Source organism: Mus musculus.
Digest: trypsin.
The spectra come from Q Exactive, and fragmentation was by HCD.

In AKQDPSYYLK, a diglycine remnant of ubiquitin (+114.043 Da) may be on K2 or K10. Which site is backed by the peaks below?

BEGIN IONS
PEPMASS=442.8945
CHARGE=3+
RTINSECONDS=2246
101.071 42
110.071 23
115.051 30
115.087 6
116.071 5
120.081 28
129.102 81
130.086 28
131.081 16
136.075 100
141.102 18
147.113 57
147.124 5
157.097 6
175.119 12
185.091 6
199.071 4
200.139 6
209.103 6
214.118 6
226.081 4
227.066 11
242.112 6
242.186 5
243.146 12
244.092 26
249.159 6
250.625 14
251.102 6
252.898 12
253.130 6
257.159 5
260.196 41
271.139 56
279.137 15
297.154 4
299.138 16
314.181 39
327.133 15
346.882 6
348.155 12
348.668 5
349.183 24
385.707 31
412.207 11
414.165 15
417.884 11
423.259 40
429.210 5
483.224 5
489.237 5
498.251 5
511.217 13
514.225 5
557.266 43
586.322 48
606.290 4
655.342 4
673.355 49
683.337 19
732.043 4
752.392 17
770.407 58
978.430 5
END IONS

The modification is placed on K2, which gives AK[GG]QDPSYYLK. The fragment evidence, y1 at 147.113, y5 at 673.355 and y6 at 770.407, agrees with K2 but not with K10.

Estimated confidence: 99%
Annotation: imm Y (136.075), y1-H2O (129.102), y6 (770.407), y1 (147.113), y5 (673.355), y4 (586.322), b4 (557.266), imm Q (101.071), y2 (260.196), y3 (423.259), b2 (314.181), y6++ (385.707), y1-NH3 (130.086), int QD (244.092), y6-H2O (752.392), int YY-CO (299.138), int SYY (414.165), b4++ (279.137), int YY (327.133), int PSYY (511.217), int PSY (348.155), int PS-CO (157.097), int SY (251.102), int PS (185.091), y2-H2O (242.186), y5-H2O (655.342), b2-NH3 (297.154)